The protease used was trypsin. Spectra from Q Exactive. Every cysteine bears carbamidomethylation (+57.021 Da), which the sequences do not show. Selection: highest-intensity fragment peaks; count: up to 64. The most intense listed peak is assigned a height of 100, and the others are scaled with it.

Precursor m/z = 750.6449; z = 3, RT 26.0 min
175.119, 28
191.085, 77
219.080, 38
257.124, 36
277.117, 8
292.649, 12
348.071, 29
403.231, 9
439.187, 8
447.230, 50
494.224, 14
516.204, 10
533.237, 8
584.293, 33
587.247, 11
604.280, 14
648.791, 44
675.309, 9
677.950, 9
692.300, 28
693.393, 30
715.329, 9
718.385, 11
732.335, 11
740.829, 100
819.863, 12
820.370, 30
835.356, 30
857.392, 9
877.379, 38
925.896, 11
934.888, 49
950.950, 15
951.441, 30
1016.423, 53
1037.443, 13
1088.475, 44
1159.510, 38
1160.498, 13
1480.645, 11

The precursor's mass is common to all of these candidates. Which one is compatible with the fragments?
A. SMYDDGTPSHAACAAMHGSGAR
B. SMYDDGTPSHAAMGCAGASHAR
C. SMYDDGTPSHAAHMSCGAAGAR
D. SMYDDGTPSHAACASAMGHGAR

Select A (SMYDDGTPSHAACAAMHGSGAR). Compare the matched b and y ions: 16 for A, 12 for B, 12 for C and 13 for D.

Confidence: 0.99
Fragment ions: y1 = 175.119; a2 = 191.085; b2 = 219.080; y6 2+ = 292.649; y5 = 447.230; y6 = 584.293; y13 2+ = 648.791; y20 3+ = 677.950; y14 2+ = 692.300; y7 = 715.329; y15 2+ = 740.829; y17 2+ = 819.863; y18 2+ = 877.379; y19-H2O 2+ = 925.896; y19 2+ = 934.888; y20 2+ = 1016.423; y11 = 1088.475; y12 = 1159.510; y15 = 1480.645